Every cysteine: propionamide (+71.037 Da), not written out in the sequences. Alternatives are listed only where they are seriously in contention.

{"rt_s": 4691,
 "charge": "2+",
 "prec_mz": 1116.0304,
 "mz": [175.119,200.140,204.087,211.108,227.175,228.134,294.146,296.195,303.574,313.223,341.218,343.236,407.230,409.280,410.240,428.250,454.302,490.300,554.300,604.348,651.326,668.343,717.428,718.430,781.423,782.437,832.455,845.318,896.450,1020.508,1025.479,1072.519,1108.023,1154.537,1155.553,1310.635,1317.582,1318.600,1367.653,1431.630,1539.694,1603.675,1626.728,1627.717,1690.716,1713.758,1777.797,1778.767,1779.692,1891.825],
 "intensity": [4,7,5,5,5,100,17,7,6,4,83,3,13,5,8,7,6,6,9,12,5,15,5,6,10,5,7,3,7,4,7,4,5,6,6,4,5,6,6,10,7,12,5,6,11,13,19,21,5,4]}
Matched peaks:
mz,ion
200.14,a2
211.11,b2-NH3
227.18,internal LL
228.13,b2
294.15,y2
313.22,a3
341.22,b3
407.23,y3
428.25,internal NLLS
454.30,b4
490.30,y4-CH4SO
554.30,y4
651.33,y5-NH3
668.34,y5
717.43,y6-CH4SO
781.42,y6
832.46,y7-CH4SO
896.45,y7
1025.48,y8
1154.54,y9
1317.58,y10
1318.60,b13-NH3
1431.63,y12
1539.69,y14-CH4SO
1603.68,y14
1626.73,y15-CH4SO
1627.72,y15-CH4SO M+1
1690.72,y15
1713.76,y16-CH4SO
Match: INLLSSGDGGYEEDINFLM(+15.99)K 0.99
Chemical formula: C97H151N23O35S; Theoretical neutral mass: 2230.0464 Da; Share of listed intensity explained: 74%; Cleavages seen: 15 of 19; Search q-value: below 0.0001; Protein's organism: Bos taurus; Stretches of unproven order: I1-N2, G7-D8, M19-K20

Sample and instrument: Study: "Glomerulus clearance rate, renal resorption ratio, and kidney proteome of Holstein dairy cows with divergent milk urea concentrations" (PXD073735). The sample was taken from Bos taurus. Sample details: strain: German Holstein; material: kidney cortex and medulla; medium: total mixed ration, 15% crude protein. enzyme=trypsin. Measurements were performed with Q Exactive HF as the instrument.